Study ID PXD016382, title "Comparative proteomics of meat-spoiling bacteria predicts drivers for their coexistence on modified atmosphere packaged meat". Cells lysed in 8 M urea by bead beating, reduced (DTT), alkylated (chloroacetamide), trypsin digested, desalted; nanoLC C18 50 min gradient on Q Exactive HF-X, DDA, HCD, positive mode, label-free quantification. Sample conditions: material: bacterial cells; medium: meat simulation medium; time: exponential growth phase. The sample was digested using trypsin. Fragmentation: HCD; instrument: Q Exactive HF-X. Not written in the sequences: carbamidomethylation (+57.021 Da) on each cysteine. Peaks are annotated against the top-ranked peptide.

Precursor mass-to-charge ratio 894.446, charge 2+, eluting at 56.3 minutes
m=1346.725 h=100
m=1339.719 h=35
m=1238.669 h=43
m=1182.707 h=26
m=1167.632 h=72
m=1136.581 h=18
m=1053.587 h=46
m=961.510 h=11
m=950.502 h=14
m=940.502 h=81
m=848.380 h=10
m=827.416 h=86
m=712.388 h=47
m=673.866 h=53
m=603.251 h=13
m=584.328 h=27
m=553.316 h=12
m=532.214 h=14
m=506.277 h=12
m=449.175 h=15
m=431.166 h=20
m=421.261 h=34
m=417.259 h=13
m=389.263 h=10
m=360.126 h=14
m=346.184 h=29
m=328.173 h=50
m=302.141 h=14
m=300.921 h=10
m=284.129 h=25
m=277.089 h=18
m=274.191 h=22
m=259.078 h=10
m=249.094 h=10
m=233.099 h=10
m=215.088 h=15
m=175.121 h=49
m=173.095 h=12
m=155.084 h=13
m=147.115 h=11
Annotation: 175.121 [y1] | 274.191 [y2] | 421.261 [y3] | 584.328 [y4] | 712.388 [y5] | 827.416 [y6] | 940.502 [y7] | 1053.587 [y8] | 1167.632 [y9] | 1238.669 [y10] | 1339.719 [y11] | 173.095 [b2] | 302.141 [b3] | 449.175 [b4] | 155.084 [b2-H2O] | 284.129 [b3-H2O] | 431.166 [b4-H2O] | 532.214 [b5-H2O] | 603.251 [b6-H2O] | 249.094 [M[+15.9949]T internal] | 259.078 [EM[+15.9949]-H2O internal] | 277.089 [EM[+15.9949] internal]
Interpretation: ATEM[+15.9949]TANLIDQYFVR
ID confidence: firm
Other contenders: none found
Elemental formula: C78H122N20O26S
Bond coverage: 13 of 14
Protein's organism: Carnobacterium divergens